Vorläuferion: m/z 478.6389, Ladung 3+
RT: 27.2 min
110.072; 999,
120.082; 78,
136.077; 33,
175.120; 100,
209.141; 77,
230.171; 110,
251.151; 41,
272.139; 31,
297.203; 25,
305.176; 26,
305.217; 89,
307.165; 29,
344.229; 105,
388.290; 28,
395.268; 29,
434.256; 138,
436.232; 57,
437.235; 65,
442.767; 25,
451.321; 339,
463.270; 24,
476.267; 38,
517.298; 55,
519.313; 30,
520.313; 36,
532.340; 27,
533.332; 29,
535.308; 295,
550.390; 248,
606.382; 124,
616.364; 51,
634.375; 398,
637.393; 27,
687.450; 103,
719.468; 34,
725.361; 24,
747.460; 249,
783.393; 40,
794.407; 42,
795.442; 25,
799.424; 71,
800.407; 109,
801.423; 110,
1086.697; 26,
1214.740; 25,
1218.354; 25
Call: [+304.2071]-ETVIHVK[+304.2071] - 0.99
Modifications: a TMTpro tag on the N-terminus and a TMTpro tag on K7 | Elemental formula: C53[13C]14H114N12[15N]4O17 | Precursor error: +3.5 ppm | Bond coverage: 6 of 6 | Taxon: Mus musculus
Explained peaks: 110.072 [imm(H)] | 251.151 [int. IH] | 305.217 [cleaved tag] | 344.229 [y(3)^2] | 434.256 [b(1)] | 442.767 [b(5)^2] | 451.321 [y(1)] | 517.298 [b(2)-H2O] | 535.308 [b(2)] | 550.390 [y(2)] | 606.382 [a(3)] | 616.364 [b(3)-H2O] | 634.375 [b(3)] | 687.450 [y(3)] | 719.468 [a(4)] | 747.460 [b(4)]

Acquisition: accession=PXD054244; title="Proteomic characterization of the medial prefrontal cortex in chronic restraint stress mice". The biological material was derived from Mus musculus. Experimental condition: material: medial prefrontal cortex. The digestion used trypsin. The instrument used was Orbitrap Fusion Lumos.